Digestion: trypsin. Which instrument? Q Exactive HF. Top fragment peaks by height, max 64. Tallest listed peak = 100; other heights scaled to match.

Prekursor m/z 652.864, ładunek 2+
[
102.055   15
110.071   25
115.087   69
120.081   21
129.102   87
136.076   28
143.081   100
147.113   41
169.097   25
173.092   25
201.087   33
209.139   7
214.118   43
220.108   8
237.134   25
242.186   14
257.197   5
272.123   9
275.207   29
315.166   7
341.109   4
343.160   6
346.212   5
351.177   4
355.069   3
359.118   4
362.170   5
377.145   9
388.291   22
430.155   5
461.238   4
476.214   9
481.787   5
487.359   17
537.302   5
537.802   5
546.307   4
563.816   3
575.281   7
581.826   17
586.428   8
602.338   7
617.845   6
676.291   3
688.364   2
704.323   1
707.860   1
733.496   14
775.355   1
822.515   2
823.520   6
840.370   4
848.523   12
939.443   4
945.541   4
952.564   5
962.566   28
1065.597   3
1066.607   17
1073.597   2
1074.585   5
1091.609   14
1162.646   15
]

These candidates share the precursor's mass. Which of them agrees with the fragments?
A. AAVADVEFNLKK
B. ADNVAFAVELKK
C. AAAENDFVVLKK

It's C: AAAENDFVVLKK. Matches among the b and y ions: 6 for A, 3 for B and 16 for C.

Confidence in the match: high, 99%
Fragment assignments: 102.055: E immonium; 115.087: a2; 120.081: F immonium; 129.102: y1-H2O; 143.081: b2; 147.113: y1; 173.092: internal AE-CO; 201.087: internal AE; 214.118: b3; 242.186: internal LK; 257.197: y2-H2O; 272.123: internal AAE; 275.207: y2; 315.166: a4; 341.109: internal END-H2O; 343.160: b4; 346.212: internal FVV; 359.118: internal END; 362.170: internal DFV; 377.145: internal NDF; 388.291: y3; 430.155: internal AEND; 461.238: internal DFVV; 476.214: internal NDFV; 481.787: y8^2; 487.359: y4; 537.302: y9-H2O^2; 537.802: y9-H2O^2 iso1; 546.307: y9^2; 581.826: y10^2; 586.428: y5; 733.496: y6; 848.523: y7; 945.541: y8-NH3; 962.566: y8; 1073.597: y9-H2O; 1074.585: y9-NH3; 1091.609: y9; 1162.646: y10